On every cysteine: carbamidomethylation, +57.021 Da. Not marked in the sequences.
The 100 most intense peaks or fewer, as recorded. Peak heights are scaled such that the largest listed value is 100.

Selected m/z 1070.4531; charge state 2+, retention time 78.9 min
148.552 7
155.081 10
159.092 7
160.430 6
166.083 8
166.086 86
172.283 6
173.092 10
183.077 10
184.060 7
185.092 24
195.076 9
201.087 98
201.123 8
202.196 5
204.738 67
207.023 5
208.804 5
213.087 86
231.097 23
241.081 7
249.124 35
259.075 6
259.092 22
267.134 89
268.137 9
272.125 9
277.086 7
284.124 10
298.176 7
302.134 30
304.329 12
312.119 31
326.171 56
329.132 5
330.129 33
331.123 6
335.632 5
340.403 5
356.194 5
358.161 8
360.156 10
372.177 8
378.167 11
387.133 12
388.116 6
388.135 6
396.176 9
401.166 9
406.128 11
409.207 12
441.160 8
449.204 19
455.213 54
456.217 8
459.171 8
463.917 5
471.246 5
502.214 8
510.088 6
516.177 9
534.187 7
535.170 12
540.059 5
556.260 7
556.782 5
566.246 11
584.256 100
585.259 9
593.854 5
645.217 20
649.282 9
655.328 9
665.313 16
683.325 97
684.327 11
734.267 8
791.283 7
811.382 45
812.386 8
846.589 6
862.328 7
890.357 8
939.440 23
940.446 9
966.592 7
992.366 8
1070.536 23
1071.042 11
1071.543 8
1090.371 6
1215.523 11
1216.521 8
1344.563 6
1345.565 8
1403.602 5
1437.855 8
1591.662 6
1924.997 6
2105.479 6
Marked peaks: 166.086 -> y1, 267.134 -> y2, 396.176 -> y3, 213.087 -> b2, 326.171 -> b3, 455.213 -> b4, 584.256 -> b5, 683.325 -> b6, 811.382 -> b7, 939.440 -> b8, 1215.523 -> b10, 1344.563 -> b11, 249.124 -> y2-H2O, 378.167 -> y3-H2O, 449.204 -> y4-H2O, 649.282 -> y6-H2O, 195.076 -> b2-H2O, 566.246 -> b5-H2O, 665.313 -> b6-H2O, 185.092 -> a2, 298.176 -> a3, 556.260 -> a5, 655.328 -> a6, 173.092 -> EA-CO internal, 183.077 -> EA-H2O internal, 201.087 -> EA internal, 231.097 -> ET internal, 241.081 -> EE-H2O internal, 259.075 -> M(ox)E-H2O internal, 259.092 -> EE internal, 272.125 -> AEA internal, 277.086 -> M(ox)E internal, 284.124 -> AET-H2O internal, 302.134 -> AET internal, 312.119 -> EEA-H2O internal, 330.129 -> EEA internal, 356.194 -> VQQ internal, 358.161 -> DIE internal, 372.177 -> IEE internal, 388.116 -> M(ox)EE-H2O internal, 388.135 -> EEE internal, 401.166 -> EAEA internal, 406.128 -> M(ox)EE internal, 459.171 -> EEEA internal, 471.246 -> IEEV internal, 534.187 -> QM(ox)EE internal, 535.170 -> M(ox)EEE internal, 268.137 -> y2 isotope, 456.217 -> b4 isotope, 585.259 -> b5 isotope, 684.327 -> b6 isotope, 812.386 -> b7 isotope, 940.446 -> b8 isotope, 1216.521 -> b10 isotope, 1345.565 -> b11 isotope
ID: PDIEEVQQM(ox)EEEAEAETF
Estimated confidence: almost certain, 99%
Intensity explained: 76% | Peptide ends: one end was not made by the enzyme | Residues the ladder does not order: P1-D2, M9-E10, E12-A15

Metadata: The peptides come from proteins digested with trypsin. Instrument for these spectra: Q Exactive.